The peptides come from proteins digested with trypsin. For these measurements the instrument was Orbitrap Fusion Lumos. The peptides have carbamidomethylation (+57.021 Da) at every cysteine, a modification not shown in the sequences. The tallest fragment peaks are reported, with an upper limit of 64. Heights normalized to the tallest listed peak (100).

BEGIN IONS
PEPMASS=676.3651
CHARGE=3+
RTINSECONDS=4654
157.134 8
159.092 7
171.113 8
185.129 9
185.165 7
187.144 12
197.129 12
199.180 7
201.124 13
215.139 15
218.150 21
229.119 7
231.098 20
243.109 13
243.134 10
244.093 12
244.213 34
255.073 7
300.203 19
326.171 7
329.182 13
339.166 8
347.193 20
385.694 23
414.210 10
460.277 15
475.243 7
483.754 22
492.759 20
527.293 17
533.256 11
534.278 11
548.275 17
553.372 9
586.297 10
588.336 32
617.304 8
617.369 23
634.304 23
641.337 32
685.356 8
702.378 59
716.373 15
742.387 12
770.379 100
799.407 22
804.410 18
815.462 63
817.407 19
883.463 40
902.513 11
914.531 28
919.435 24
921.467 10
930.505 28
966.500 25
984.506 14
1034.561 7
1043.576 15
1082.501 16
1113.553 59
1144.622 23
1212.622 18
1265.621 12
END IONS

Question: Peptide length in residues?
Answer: The peptide has 18 residues.

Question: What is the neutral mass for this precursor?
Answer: 2026.073 Da, from (m/z − 1.00728) × 3.

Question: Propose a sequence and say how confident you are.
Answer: RQELNELTEVLNGALEAK
Est. probability: 99%
Could also be: none

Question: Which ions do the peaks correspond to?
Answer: {"y2": 218.150, "y3": 347.193, "y4": 460.277, "y6": 588.336, "y7": 702.378, "y8": 815.462, "y9": 914.531, "y10": 1043.576, "y11": 1144.622, "b3": 414.210, "b4": 527.293, "b5": 641.337, "b6": 770.379, "b6++": 385.694, "b7": 883.463, "b8": 984.506, "b8++": 492.759, "b9": 1113.553, "b10": 1212.622, "y2-NH3": 201.124, "y3-H2O": 329.182, "y7-NH3": 685.356, "y14-NH3++": 742.387, "b8-H2O": 966.500, "b8-H2O++": 483.754, "b9-H2O++": 548.275, "int(AL-CO)": 157.134, "int(AL)": 185.129, "int(LT-CO)": 187.144, "int(LT-H2O)": 197.129, "int(LT)": 215.139, "int(EV)": 229.119, "int(TE)": 231.098, "int(NGA)": 243.109, "int(EL)": 243.134, "int(NE)": 244.093}

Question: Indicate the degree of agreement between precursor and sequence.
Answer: Calculation gives m/z 676.3638, hence an error of +2.0 ppm.

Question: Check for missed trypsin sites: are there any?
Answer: Count: 1. Location: after R1.

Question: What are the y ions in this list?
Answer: y2, y3, y4, y6, y7, y8, y9, y10 and y11.

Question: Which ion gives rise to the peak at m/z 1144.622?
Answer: The peak at m/z 1144.622 belongs to y11, i.e. the last 11 residues (TEVLNGALEAK), charge 1+.